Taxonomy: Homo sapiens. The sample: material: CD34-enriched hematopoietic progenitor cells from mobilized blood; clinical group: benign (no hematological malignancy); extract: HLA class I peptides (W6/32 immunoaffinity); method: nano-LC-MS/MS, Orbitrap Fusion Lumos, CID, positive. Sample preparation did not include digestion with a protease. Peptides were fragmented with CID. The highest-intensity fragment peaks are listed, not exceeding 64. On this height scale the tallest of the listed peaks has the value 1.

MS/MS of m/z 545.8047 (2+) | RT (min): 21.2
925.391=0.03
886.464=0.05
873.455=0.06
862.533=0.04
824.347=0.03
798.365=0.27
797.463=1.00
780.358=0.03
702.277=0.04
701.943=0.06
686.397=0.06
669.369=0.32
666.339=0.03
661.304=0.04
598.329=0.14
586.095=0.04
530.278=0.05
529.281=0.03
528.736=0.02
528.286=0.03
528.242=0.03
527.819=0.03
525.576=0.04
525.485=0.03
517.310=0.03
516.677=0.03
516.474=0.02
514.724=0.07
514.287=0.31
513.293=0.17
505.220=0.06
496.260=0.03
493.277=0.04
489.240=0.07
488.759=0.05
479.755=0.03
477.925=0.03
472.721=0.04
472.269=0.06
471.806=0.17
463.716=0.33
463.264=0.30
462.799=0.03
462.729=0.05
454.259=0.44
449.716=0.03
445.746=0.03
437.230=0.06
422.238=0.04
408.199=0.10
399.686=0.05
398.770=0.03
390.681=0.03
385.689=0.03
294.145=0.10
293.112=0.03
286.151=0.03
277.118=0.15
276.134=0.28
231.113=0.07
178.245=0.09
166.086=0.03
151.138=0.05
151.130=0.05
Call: REQALAKQF
Probability: 99%
Monoisotopic mass: 1089.5931 Da; Mass error: +1.6 ppm; Cleavages seen: 5 of 8; Protein match: CYFIP-related Rac1 interactor B (CYRIB, Q9NUQ9); Residues: 124-132; Organism: Homo sapiens
Marked peaks:
| m/z | ion |
|---|---|
| 166.086 | y1 |
| 276.134 | y2-H2O |
| 277.118 | y2-NH3 |
| 286.151 | b2 |
| 294.145 | y2 |
| 422.238 | y3 |
| 454.259 | b8-H2O++ |
| 463.264 | b8++ |
| 493.277 | y4 |
| 598.329 | b5 |
| 669.369 | b6 |
| 797.463 | b7 |